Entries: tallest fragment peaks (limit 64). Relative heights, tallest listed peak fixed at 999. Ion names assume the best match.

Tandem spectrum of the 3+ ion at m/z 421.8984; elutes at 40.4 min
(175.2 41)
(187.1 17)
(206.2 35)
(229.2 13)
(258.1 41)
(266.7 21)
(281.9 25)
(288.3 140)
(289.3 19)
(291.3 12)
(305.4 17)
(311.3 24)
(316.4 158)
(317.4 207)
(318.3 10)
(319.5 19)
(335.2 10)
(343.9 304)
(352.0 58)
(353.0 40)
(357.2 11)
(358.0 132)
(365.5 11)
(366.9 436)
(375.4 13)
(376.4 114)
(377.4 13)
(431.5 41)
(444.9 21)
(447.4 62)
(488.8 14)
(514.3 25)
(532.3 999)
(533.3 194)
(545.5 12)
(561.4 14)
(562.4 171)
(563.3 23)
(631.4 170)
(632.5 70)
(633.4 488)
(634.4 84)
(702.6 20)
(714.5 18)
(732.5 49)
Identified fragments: {"y4": 532.3, "b4": 633.4, "b5 2+": 366.9, "b4 2+": 317.4, "y4 M+1": 533.3, "b3": 562.4, "y5": 631.4, "y5 2+": 316.4, "y2": 288.3, "b5-H2O 2+": 358.0, "b1": 376.4, "b4 M+1": 634.4, "y5 M+1": 632.5, "b2": 447.4, "y6 2+": 352.0, "b5": 732.5, "b6 2+": 431.5, "y1": 175.2, "y4-H2O": 514.3, "b3 M+1": 563.3, "y8 2+": 444.9, "y4 2+": 266.7, "b1 M+1": 377.4}
Best candidate: [iTRAQ8plex]-AADAVEDLR (confidence 99%)
Elemental formula: C46[13C]7H90N15[15N]O19
Theoretical neutral mass: 1262.6773 Da

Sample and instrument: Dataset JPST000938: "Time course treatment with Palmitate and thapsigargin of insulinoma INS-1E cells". The specimen is from Rattus rattus. Conditions of this sample: material: INS-1E insulinoma cells; strain: INS-1E. Protease: trypsin. Instrument = LTQ Orbitrap Velos; fragmentation = CID. Fragment tolerance: 0.5 m/z.